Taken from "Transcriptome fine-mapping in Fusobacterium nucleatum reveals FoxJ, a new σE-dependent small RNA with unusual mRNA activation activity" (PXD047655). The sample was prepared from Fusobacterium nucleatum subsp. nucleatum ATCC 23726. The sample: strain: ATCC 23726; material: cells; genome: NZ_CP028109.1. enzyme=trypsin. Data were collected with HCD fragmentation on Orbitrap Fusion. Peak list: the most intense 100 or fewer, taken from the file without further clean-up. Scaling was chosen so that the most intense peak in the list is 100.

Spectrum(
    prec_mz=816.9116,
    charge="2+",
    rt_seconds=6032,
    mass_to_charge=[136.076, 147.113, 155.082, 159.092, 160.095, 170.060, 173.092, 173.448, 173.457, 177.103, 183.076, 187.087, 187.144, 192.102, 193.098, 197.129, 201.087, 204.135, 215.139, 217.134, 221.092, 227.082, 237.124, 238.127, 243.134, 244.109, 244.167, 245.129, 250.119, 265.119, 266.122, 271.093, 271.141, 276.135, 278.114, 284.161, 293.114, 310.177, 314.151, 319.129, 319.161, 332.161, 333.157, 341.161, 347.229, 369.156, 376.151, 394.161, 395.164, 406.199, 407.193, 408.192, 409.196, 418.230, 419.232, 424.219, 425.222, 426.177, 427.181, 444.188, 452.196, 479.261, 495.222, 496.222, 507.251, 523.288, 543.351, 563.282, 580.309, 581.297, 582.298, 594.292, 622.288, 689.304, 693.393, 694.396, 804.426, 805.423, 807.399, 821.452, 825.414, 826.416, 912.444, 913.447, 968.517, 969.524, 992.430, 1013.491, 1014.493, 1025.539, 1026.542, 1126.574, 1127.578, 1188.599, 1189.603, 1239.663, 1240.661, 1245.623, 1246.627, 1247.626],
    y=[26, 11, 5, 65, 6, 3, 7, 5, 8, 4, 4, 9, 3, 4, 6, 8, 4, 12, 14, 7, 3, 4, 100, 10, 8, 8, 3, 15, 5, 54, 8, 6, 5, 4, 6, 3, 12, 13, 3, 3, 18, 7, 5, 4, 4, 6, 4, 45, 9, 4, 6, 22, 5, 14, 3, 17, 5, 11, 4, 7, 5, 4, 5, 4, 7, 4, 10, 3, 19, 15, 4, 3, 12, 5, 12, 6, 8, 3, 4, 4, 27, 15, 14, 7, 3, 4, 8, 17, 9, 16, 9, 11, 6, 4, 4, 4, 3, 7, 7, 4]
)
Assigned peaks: y1 at 147.113, y2 at 204.135, y3 at 319.161, y4 at 418.230, y5 at 581.297, y7 at 825.414, y8 at 912.444, y9 at 1013.491, y10 at 1126.574, y11 at 1239.663, b2 at 265.119, b3 at 394.161, b4 at 507.251, y5-H2O at 563.282, y7-H2O at 807.399, b3-H2O at 376.151, a2 at 237.124, LT-CO internal at 187.144, LT-H2O internal at 197.129, LT internal at 215.139, PF-CO internal at 217.134, EI internal at 243.134, PF internal at 245.129, YE internal at 293.114, SPF-H2O internal at 314.151, SPF internal at 332.161, YEI internal at 406.199, PFY internal at 408.192, SPFY internal at 495.222, PFYVD internal at 622.288, imm(Y) at 136.076, a2 13C at 238.127, b2 13C at 266.122, b3 13C at 395.164, PFY internal 13C at 409.196, y4 13C at 419.232, y5 13C at 582.298, y7 13C at 826.416, y8 13C at 913.447, y9 13C at 1014.493, y10 13C at 1127.578, y11 13C at 1240.661
Putative peptide: TYEILTSPFYVDGK
Estimated probability: 99%
Calculated mass: 1631.8083 Da
Error: +0.2 ppm
Share of listed intensity explained: 58%
Bonds covered: 11 of 13
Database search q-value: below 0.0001
Protein's organism: Fusobacterium nucleatum
Measured neutral mass: 1631.809 Da
Probable co-eluting peptide: EAWGYGFQLGVNYK (2+, m/z 816.40): b2 at 201.087, y2 at 310.177, y3 at 424.219, b4 at 444.188, y4 at 523.288, y5 at 580.309, y6 at 693.393, y7 at 821.452, y8 at 968.517, y9 at 1025.539, y10 at 1188.599, y11 at 1245.623